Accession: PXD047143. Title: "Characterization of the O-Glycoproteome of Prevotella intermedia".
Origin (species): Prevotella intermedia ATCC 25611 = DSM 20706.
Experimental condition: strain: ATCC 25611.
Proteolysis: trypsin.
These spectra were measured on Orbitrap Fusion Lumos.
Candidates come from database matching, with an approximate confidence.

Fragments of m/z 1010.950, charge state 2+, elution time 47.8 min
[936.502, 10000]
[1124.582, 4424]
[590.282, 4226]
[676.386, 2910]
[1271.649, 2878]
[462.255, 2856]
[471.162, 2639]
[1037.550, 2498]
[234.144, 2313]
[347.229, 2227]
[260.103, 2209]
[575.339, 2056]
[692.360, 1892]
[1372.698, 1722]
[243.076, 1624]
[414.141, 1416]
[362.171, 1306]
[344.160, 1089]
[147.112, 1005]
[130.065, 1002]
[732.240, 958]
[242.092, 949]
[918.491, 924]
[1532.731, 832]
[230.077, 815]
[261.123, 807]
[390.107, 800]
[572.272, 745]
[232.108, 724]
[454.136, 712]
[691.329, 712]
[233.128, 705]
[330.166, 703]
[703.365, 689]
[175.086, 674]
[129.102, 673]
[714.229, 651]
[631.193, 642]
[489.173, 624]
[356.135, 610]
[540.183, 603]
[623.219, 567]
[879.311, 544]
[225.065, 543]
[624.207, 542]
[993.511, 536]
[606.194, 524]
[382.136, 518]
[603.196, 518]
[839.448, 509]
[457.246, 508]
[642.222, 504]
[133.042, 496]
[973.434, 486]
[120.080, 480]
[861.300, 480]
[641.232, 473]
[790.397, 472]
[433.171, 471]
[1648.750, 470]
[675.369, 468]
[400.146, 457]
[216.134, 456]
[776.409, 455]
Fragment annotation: 120.080 Imm-F, 129.102 y1-H2O, 133.042 Imm-C(cam), 147.112 y1, 216.134 y2-H2O, 230.077 int(ND), 232.108 a2, 233.128 int(PY-CO), 234.144 y2, 242.092 b2-H2O, 260.103 b2, 261.123 int(PY), 330.166 int(TLD), 344.160 int(TPY-H2O), 347.229 y3, 356.135 b3-H2O, 362.171 int(TPY), 390.107 int(NDC[Carbamidomethyl]), 462.255 y4, 471.162 b4-H2O, 489.173 b4, 575.339 y5, 590.282 int(PYTLD), 631.193 b5-H2O, 676.386 y6, 703.365 int(PYTLDL), 732.240 b6-H2O, 839.448 y7, 879.311 b7-H2O, 918.491 y8-H2O, 936.502 y8, 973.434 y16-H2O^2, 1037.550 y9, 1124.582 y10, 1271.649 y11, 1372.698 y12, 1532.731 y13
First choice: GW[Oxidation]NDC[Carbamidomethyl]TFSTPYTLDLSK (prob. 75%)